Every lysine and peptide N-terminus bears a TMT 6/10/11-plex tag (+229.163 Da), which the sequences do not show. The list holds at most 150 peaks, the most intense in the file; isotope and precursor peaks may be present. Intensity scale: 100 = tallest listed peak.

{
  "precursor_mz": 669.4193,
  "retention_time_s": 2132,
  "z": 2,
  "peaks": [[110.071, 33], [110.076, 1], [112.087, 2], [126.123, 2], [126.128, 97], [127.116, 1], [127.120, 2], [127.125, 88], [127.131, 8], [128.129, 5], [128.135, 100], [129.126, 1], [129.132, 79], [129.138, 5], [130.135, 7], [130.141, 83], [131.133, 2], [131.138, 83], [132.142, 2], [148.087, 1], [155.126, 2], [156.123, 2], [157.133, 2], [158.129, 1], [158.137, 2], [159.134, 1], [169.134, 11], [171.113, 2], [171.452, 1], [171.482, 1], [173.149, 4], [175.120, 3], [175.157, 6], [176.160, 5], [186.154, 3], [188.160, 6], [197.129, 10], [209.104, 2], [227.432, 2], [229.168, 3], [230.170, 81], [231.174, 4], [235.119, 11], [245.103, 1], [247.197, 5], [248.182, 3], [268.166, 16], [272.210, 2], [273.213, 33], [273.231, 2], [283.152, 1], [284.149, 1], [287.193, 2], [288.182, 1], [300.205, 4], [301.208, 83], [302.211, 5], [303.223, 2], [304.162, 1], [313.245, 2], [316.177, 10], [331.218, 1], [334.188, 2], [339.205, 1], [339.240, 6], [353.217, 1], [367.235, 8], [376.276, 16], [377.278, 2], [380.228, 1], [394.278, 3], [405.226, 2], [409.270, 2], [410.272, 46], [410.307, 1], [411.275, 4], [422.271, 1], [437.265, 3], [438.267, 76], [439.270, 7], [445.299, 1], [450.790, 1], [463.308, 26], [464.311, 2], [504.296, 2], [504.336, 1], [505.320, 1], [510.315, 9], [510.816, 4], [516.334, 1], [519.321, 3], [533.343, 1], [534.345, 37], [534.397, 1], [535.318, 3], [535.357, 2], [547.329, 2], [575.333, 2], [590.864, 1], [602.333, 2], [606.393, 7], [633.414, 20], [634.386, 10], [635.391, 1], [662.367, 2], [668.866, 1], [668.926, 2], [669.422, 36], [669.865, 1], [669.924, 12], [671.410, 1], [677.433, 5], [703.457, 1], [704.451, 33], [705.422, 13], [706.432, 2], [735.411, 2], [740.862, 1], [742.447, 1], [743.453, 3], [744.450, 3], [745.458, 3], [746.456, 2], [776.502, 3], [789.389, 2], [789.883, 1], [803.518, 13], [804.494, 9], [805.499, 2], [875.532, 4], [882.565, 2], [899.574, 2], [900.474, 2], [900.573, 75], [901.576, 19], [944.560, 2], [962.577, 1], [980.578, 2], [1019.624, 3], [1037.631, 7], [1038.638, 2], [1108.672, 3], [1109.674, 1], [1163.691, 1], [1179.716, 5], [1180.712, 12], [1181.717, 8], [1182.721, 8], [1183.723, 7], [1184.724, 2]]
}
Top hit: AHPVAVASK (confidence 99%)
Monoisotopic mass: 1336.8233 Da; Intensity explained: 87%; Cleavages seen: 8 of 8; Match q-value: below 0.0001; From protein: Methyl-CpG-binding domain protein 1 (MBD1, Q9UIS9); Species: Homo sapiens; Observed mass: 1336.824 Da; Order not shown by the fragments: none
Fragment annotation: 376.276: y1, 463.308: y2, 534.345: y3, 633.414: y4, 704.451: y5, 803.518: y6, 900.573: y7, 450.790: y7 2+, 1037.631: y8, 519.321: y8 2+, 301.208: b1, 438.267: b2, 535.318: b3, 634.386: b4, 705.422: b5, 353.217: b5 2+, 804.494: b6, 875.532: b7, 445.299: y2-H2O, 516.334: y3-H2O, 882.565: y7-H2O, 1019.624: y8-H2O, 510.315: y8-H2O 2+, 944.560: b8-H2O, 273.213: a1, 410.272: a2, 606.393: a4, 677.433: a5, 776.502: a6, 669.422: precursor 2+, 169.134: int. PV-CO, 171.113: int. VA, 197.129: int. PV, 235.119: int. HP, 268.166: int. PVA, 334.188: int. HPV, 367.235: int. PVAV, 405.226: int. HPVA, 110.071: imm H, 230.170: intact tag, 126.123: tag reporter, 126.128: tag reporter, 127.120: tag reporter, 127.125: tag reporter, 127.131: tag reporter, 128.129: tag reporter, 128.135: tag reporter, 129.126: tag reporter, 129.132: tag reporter, 129.138: tag reporter, 130.135: tag reporter, 130.141: tag reporter, 131.133: tag reporter, 131.138: tag reporter, 132.142: tag reporter iso1, 231.174: intact tag iso1, 302.211: b1 iso1, 377.278: y1 iso1, 411.275: a2 iso1, 439.270: b2 iso1, 464.311: y2 iso1, 510.816: y8-H2O 2+ iso1, 635.391: b4 iso1, 669.924: precursor 2+ iso1, 706.432: b5 iso1, 805.499: b6 iso1, 901.576: y7 iso1, 1038.638: y8 iso1

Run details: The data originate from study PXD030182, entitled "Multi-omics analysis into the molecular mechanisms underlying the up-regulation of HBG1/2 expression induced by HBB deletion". Taxon: Homo sapiens. Enzyme: trypsin. Recorded with HCD fragmentation (instrument: LTQ Orbitrap).